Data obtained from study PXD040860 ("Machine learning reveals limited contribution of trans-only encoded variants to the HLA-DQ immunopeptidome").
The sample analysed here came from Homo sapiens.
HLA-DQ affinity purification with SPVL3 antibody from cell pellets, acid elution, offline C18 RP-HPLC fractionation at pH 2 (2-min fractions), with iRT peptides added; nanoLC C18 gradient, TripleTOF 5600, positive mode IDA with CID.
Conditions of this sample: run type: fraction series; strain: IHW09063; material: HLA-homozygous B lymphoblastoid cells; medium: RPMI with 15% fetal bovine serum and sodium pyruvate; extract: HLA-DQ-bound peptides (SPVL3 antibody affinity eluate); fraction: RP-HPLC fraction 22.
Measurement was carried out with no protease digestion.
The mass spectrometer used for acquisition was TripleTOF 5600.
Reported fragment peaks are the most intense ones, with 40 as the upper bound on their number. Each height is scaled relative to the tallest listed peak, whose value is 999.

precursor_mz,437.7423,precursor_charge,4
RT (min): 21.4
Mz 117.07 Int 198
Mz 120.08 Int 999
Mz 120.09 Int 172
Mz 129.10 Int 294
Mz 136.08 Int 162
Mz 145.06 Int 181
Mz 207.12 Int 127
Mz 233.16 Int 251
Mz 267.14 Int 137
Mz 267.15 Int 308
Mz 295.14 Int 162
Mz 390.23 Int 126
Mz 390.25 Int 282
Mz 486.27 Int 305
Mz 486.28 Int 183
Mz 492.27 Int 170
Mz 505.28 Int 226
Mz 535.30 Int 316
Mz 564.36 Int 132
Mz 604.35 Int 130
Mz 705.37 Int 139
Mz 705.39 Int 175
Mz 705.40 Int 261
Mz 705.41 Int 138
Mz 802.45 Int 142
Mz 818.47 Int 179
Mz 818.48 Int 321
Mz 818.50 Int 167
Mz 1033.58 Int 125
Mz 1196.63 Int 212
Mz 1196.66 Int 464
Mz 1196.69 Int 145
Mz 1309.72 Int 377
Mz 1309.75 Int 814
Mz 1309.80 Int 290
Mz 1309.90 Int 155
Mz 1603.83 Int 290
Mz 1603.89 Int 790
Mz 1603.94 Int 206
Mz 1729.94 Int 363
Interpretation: GSFFLYSKLTVDKSR (0.99)
Monoisotopic mass: 1746.9305 Da
Bond coverage: 10 of 14
Order not shown by the fragments: G1-S2, S7-K8, K13-R15
Assigned peaks: 117.07 -> a(2), 120.08 -> imm F, 145.06 -> b(2), 267.15 -> internal FF-28, 295.14 -> internal FF, 390.25 -> y(3), 486.28 -> y(12)(3+), 492.27 -> internal LYSK, 505.28 -> y(4), 535.30 -> y(13)(3+), 604.35 -> y(5), 705.39 -> y(6), 802.45 -> y(13)(2+), 818.47 -> y(7), 1033.58 -> y(9), 1196.66 -> y(10), 1309.75 -> y(11), 1603.89 -> y(13)